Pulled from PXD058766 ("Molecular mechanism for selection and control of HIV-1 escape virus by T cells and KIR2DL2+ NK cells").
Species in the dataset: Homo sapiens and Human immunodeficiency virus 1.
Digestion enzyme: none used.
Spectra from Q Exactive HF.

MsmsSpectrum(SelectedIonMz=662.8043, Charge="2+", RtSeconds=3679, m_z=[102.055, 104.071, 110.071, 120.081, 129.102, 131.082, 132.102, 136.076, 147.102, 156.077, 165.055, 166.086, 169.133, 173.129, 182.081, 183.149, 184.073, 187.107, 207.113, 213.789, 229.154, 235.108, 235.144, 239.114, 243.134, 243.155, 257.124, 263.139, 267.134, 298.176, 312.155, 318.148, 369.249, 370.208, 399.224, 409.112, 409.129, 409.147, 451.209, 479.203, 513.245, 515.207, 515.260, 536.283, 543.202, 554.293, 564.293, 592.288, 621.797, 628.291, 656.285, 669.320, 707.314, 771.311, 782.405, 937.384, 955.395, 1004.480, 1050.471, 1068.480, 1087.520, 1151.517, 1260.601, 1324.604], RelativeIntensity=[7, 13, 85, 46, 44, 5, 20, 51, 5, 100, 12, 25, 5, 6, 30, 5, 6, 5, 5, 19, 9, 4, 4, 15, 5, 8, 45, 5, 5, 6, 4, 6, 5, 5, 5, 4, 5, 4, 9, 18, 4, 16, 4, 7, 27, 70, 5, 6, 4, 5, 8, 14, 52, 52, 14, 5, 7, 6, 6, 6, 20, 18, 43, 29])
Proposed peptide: (-17.03)-QM(+15.99)FHLDPSLTH [confident]
Formula: C59H85N15O18S
Bond coverage: 6 of 10
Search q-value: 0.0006
Neutral mass: 1323.594 Da
Order taken from the database: Q1-H4, P7-S8
Assigned peaks: {"110.071": "imm. H", "120.081": "imm. F", "156.077": "y1", "239.114": "y2-H2O", "257.124": "y2", "298.176": "internal PSL", "370.208": "y3", "399.224": "internal PSLT", "479.203": "b4-CH4SO", "513.245": "internal FHLD", "515.207": "a4", "536.283": "y5-H2O", "543.202": "b4", "554.293": "y5", "592.288": "b5-CH4SO", "628.291": "a5", "656.285": "b5", "669.320": "y6", "707.314": "b6-CH4SO", "771.311": "b6", "782.405": "y7", "937.384": "b8-H2O", "955.395": "b8", "1004.480": "b9-CH4SO", "1050.471": "b9-H2O", "1068.480": "b9", "1151.517": "b10-H2O", "1324.604": "prec"}